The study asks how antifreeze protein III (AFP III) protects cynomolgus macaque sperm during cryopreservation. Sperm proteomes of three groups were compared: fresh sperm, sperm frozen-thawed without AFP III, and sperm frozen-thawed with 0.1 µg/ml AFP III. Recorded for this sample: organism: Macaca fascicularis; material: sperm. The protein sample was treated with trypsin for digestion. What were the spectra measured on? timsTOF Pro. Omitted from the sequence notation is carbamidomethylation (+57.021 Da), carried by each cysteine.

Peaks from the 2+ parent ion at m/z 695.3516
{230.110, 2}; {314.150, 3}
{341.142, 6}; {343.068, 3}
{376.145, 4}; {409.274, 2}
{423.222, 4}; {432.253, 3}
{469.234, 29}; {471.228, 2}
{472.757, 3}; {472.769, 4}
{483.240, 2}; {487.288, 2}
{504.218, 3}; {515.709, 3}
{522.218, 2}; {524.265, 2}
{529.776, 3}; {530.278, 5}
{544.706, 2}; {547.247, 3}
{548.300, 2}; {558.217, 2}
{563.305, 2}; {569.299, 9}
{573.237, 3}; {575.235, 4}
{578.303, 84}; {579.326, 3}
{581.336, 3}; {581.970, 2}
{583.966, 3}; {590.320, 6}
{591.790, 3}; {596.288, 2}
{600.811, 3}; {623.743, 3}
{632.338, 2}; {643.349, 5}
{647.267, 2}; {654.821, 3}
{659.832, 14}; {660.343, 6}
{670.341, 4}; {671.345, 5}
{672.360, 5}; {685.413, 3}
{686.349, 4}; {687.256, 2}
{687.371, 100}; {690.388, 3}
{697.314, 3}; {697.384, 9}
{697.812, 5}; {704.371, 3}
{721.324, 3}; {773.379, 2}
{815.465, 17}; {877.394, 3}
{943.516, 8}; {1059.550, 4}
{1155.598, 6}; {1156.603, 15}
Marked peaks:
- y4, 432.253
- y6 +GT, 590.320
- y7 +P, 687.371
- y8 +K, 815.465
- y9 +Q, 943.516
- y10++ +D, 529.776
- y11 +P, 1155.598
- y11++, 578.303
- y12++ +Y, 659.832
- b5, 575.235
- y7-NH3, 670.341
- y11-H2O++, 569.299
- b3-H2O, 314.150
- b5-NH3, 558.217
- a5, 547.247
- precursor-H2O++, 686.349
- PDQ internal, 341.142
- YPD internal, 376.145
- PDQK internal, 469.234
Rank 1: AYPDQKPGTSGLR - 99%
PTMs: none; Chemical formula: C60H96N18O20; Mass error: -11.6 ppm; Intensity explained: 67%; Backbone bonds with an ion: 8 of 12; Peptide ends: one end was not made by the enzyme